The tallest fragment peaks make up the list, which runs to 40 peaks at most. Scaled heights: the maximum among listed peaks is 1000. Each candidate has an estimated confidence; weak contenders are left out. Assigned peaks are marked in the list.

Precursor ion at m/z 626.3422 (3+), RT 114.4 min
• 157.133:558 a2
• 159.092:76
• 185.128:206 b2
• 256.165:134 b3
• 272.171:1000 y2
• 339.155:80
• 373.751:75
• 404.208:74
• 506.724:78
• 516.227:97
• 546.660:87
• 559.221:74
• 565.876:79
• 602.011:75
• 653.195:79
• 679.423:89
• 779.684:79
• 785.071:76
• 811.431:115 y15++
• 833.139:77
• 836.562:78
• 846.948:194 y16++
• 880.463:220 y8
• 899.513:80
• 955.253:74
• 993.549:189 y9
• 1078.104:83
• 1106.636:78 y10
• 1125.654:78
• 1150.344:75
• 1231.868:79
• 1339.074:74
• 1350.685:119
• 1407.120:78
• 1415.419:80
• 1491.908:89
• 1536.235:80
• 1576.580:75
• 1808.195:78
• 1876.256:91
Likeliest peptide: ALAADSLELLTAALHDPR, fairly confident, 90%
PTMs: none
Elemental formula: C82H137N23O27
Theoretical neutral mass: 1876.0054 Da
Bonds covered: 6 of 17
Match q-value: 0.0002
Measured neutral mass: 1876.005 Da
Order not shown by the fragments: A1-L2, A4-E8, T11-D16, P17-R18

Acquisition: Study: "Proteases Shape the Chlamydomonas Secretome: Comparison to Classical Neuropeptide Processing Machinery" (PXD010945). The sample comes from Chlamydomonas reinhardtii. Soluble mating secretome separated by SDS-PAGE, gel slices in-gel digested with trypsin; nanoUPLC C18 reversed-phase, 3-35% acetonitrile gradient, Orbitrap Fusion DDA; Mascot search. Proteins were subjected to digestion with trypsin. The instrument in this experiment was Orbitrap Fusion.